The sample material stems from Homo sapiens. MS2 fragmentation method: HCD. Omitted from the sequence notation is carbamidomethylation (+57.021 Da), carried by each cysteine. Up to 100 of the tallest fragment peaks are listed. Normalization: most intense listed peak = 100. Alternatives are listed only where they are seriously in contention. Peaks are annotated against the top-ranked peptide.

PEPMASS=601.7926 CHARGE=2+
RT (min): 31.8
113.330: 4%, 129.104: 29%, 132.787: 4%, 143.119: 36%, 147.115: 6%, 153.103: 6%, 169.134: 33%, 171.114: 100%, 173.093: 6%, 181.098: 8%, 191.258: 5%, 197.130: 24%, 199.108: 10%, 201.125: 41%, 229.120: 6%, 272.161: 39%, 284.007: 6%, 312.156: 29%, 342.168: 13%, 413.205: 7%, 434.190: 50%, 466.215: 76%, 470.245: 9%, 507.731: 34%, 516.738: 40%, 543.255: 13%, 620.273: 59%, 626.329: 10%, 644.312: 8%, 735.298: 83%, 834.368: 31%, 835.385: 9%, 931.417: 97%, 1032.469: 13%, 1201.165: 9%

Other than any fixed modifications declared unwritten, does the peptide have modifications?
No reportable modification.

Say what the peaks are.
434.190,y4
620.273,y5 +W
735.298,y6 +D
834.368,y7 +V
931.417,y8 +P
466.215,y8 2+
1032.469,y9 +T
516.738,y9 2+
171.114,b2 +VA
272.161,b3 +T
507.731,y9-H2O 2+
543.255,y10-H2O 2+
153.103,b2-H2O
143.119,a2
169.134,internal PV-CO
173.093,internal AT
181.098,internal TP-H2O
197.130,internal PV
199.108,internal TP
312.156,internal PVD
413.205,internal TPVD
626.329,internal PVDWK

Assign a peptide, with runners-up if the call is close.
VATPVDWKDGD
Conf.: confident
Other candidates: -